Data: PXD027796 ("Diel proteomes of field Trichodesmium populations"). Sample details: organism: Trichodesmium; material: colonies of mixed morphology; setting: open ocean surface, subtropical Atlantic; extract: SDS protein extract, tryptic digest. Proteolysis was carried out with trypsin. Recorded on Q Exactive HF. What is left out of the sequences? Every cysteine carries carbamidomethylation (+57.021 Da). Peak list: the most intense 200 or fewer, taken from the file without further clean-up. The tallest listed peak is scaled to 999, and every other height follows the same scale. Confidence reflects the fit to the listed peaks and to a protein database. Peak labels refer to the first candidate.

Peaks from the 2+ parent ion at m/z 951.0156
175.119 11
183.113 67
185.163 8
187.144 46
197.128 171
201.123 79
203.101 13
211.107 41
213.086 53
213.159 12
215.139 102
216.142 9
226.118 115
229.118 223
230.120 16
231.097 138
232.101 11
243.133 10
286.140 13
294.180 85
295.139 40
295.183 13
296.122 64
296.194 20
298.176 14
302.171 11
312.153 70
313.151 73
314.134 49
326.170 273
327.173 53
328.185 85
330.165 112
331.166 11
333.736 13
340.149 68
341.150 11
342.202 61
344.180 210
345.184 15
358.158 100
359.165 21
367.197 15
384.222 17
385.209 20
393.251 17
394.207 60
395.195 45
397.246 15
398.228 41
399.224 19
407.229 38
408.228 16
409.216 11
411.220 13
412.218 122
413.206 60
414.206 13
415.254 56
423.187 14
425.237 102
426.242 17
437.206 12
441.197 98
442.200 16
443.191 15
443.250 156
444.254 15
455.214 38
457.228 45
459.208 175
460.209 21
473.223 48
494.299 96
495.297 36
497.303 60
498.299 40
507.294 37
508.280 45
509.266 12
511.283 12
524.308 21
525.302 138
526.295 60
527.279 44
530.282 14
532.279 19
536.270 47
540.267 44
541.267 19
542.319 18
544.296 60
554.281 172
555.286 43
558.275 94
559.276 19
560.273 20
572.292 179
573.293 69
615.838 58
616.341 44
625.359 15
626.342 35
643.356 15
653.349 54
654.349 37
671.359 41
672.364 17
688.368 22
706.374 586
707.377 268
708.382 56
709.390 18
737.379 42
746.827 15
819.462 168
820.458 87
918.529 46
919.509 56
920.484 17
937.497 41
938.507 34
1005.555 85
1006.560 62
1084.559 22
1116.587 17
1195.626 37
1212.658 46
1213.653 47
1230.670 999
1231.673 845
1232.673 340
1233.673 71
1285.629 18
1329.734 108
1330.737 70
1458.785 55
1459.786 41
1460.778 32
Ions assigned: 294.180 -> y2+ +FK | 393.251 -> y3+ +V | 494.299 -> y4+ +T | 706.374 -> y6+ +PD | 819.462 -> y7+ +L | 918.529 -> y8+ +V | 1005.555 -> y9+ +S | 1230.670 -> y11+ +PQ | 615.838 -> y11++ | 1329.734 -> y12+ +V | 1458.785 -> y13+ +E | 215.139 -> b2+ +LT | 344.180 -> b3+ +E | 443.250 -> b4+ +V | 572.292 -> b5+ +E | 671.359 -> b6+ +V | 688.368 -> y6-H2O+ | 1116.587 -> y10-NH3+ | 1212.658 -> y11-H2O+ | 1213.653 -> y11-NH3+ | 197.128 -> b2-H2O+ | 326.170 -> b3-H2O+ | 425.237 -> b4-H2O+ | 554.281 -> b5-H2O+ | 653.349 -> b6-H2O+ | 187.144 -> a2+ | 415.254 -> a4+ | 544.296 -> a5+ | 183.113 -> internal TV-H2O | 185.163 -> internal VL-CO | 201.123 -> internal TV | 203.101 -> internal TE-CO | 211.107 -> internal EV-H2O | 213.086 -> internal PD | 213.159 -> internal VL | 226.118 -> internal PQ | 229.118 -> internal EV | 231.097 -> internal TE | 295.139 -> internal PQS-H2O | 296.122 -> internal PDT-H2O | 312.153 -> internal TEV-H2O | 313.151 -> internal PQS | 314.134 -> internal PDT | 328.185 -> internal VEV | 330.165 -> internal TEV | 340.149 -> internal EVE-H2O | 358.158 -> internal EVE | 397.246 -> internal SVLP | 412.218 -> internal VPQS | 457.228 -> internal EVEV | 459.208 -> internal TEVE | 525.302 -> internal PQSVL | 560.273 -> internal PDTVF | 216.142 -> b2+ 13C | 230.120 -> internal EV 13C | 232.101 -> internal TE 13C | 295.183 -> y2+ 13C | 327.173 -> b3-H2O+ 13C | 331.166 -> internal TEV 13C | 341.150 -> internal EVE-H2O 13C | 345.184 -> b3+ 13C | 359.165 -> internal EVE 13C | 426.242 -> b4-H2O+ 13C | 444.254 -> b4+ 13C | 460.209 -> internal TEVE 13C | 555.286 -> b5-H2O+ 13C | 573.293 -> b5+ 13C | 616.341 -> y11++ 13C | 654.349 -> b6-H2O+ 13C | 672.364 -> b6+ 13C | 707.377 -> y6+ 13C | 708.382 -> y6+ 13C2 | 709.390 -> y6+ 13C3 | 820.458 -> y7+ 13C | 1006.560 -> y9+ 13C | 1231.673 -> y11+ 13C | 1232.673 -> y11+ 13C2 | 1233.673 -> y11+ 13C3 | 1330.737 -> y12+ 13C | 1459.786 -> y13+ 13C | 1460.778 -> y13+ 13C2
Proposed peptides:
* LTEVEVPQSVLPDTVFK: confident
Formula: C87H141N19O28
Theoretical neutral mass: 1900.0193 Da
Mass error: -1.4 ppm
Explained intensity: 83%
Backbone bonds with an ion: 12 of 16
Precursor neutral mass: 1900.017 Da
Order taken from the database: L1-T2, P7-Q8, P12-D13, F16-K17